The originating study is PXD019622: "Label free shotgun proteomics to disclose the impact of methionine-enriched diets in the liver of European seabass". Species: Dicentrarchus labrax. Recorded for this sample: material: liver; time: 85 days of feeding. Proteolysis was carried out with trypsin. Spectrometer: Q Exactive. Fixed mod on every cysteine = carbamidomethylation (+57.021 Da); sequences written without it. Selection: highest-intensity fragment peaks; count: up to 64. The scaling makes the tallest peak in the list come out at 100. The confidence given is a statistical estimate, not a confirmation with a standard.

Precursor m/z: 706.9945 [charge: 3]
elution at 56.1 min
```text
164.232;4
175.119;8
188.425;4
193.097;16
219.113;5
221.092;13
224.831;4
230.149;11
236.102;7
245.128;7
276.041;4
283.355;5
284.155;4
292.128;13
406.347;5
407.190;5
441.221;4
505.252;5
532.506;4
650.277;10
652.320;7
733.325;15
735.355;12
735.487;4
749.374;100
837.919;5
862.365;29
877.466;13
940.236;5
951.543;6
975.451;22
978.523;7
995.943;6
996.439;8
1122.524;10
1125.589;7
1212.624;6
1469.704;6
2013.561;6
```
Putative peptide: KYDDQPCSFTKPFVCAR
Probability correct: 0.99
Modifications: only the fixed ones; Chemical formula: C93H139N25O28S2; Theoretical neutral mass: 2117.9663 Da; Precursor mass error: -2.2 ppm; Intensity explained: 53%; Bond coverage: 11 of 16; Order not shown by the fragments: Y2-D3, D4-Q5, P6-C7, V14-A16
Assignments: 175.119 (y(1)), 230.149 (int(TK)), 245.128 (int(PF)), 407.190 (b(3)), 505.252 (y(4)), 650.277 (b(5)), 652.320 (y(5)), 735.355 (y(12)^2+), 749.374 (y(6)), 877.466 (y(7)), 978.523 (y(8)), 995.943 (y(16)^2+), 996.439 (y(16)^2+ iso1), 1125.589 (y(9)), 1212.624 (y(10)), 1469.704 (y(12))